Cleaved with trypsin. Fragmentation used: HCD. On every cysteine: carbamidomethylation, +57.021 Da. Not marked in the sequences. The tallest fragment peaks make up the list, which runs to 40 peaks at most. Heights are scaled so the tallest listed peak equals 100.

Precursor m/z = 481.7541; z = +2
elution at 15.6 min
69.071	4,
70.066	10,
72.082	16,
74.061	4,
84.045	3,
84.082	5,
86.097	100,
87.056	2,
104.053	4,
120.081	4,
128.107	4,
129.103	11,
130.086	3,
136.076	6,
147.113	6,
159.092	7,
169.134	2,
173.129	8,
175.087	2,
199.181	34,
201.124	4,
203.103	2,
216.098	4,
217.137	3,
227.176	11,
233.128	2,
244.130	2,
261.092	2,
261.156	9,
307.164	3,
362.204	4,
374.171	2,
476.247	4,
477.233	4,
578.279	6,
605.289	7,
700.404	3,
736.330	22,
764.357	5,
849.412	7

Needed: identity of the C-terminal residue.
Lysine, written K.

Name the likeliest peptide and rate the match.
ILMENTNK
Confidence in the match: confident

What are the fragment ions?
y1 = 147.11 | y2 = 261.16 | y3 = 362.20 | y4 = 476.25 | y5 = 605.29 | y6 = 736.33 | y7 = 849.41 | b2 = 227.18 | y1-18 = 129.10 | y1-17 = 130.09 | y2-17 = 244.13 | a2 = 199.18 | internal NT = 216.10 | internal ME = 261.09 | T immonium = 74.06 | E-18 immonium = 84.05 | K-17 immonium = 84.08 | L/I immonium = 86.10 | N immonium = 87.06 | M immonium = 104.05